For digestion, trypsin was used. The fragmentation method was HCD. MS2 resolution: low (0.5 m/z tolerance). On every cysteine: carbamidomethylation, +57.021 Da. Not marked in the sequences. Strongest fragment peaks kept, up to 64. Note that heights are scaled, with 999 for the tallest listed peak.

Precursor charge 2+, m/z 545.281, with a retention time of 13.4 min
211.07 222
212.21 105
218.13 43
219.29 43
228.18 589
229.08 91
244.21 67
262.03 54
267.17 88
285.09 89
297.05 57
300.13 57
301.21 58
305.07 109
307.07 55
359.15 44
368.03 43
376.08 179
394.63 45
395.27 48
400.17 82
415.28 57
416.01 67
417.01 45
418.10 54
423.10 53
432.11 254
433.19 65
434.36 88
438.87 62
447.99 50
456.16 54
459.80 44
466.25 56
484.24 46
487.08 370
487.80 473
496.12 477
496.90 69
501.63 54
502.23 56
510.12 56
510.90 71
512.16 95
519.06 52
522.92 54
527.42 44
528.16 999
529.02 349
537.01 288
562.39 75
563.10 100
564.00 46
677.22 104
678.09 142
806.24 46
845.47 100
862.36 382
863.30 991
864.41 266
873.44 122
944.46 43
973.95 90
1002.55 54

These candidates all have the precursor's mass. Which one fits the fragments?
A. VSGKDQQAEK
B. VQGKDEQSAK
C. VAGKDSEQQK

B, namely VQGKDEQSAK.

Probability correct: 99%
Matched peaks:
b5 528.16
b2 228.18
y9(2+) 496.12
y8 862.36
b5 M+1 529.02
parent-NH3(2+) 537.01
y8(2+) 432.11
b2-NH3 211.07
y3 305.07
y6 677.22
b3 285.09
b3-H2O 267.17
y4 433.19
b5-H2O 510.12
b4-H2O 395.27
y2 218.13